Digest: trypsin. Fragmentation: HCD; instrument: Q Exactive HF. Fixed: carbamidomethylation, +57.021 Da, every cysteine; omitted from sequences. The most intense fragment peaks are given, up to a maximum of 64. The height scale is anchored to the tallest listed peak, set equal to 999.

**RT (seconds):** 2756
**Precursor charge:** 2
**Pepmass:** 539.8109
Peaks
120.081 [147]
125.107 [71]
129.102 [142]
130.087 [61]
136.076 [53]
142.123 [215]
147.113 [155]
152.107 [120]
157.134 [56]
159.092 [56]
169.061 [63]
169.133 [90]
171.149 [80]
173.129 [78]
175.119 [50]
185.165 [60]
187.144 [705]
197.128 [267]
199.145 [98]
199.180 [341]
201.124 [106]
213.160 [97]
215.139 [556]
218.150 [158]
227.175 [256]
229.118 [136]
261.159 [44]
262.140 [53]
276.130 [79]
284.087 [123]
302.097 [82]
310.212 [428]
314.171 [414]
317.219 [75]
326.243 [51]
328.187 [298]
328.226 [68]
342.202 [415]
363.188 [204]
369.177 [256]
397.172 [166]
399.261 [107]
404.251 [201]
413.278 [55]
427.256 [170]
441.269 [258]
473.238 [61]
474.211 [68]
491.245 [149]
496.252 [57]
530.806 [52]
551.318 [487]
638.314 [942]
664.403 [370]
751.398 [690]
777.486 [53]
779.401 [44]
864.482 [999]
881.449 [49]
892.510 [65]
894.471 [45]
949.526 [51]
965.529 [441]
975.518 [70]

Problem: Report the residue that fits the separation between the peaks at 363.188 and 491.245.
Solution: With a residue mass of 128.059, glutamine (Q) matches the gap of 128.057.

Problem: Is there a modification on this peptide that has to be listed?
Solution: No modification to report.

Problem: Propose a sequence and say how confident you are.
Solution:
1. LTLIFQTDK - 99%

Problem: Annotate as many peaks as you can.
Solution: 147.113 [y1] | 262.140 [y2] | 363.188 [y3] | 491.245 [y4] | 638.314 [y5] | 751.398 [y6] | 864.482 [y7] | 965.529 [y8] | 215.139 [b2] | 328.226 [b3] | 129.102 [y1-H2O] | 130.087 [y1-NH3] | 473.238 [y4-H2O] | 197.128 [b2-H2O] | 310.212 [b3-H2O] | 187.144 [a2] | 530.806 [p-H2O^2] | 199.180 [int. LI-CO] | 227.175 [int. LI] | 261.159 [int. IF] | 120.081 [imm F]
Probably mixed in: EGDLLFSVAK (2+), giving 218.150 [y2] | 302.097 [b3] | 317.219 [y3] | 404.251 [y4] | 551.318 [y5] | 664.403 [y6] | 777.486 [y7] | 892.510 [y8]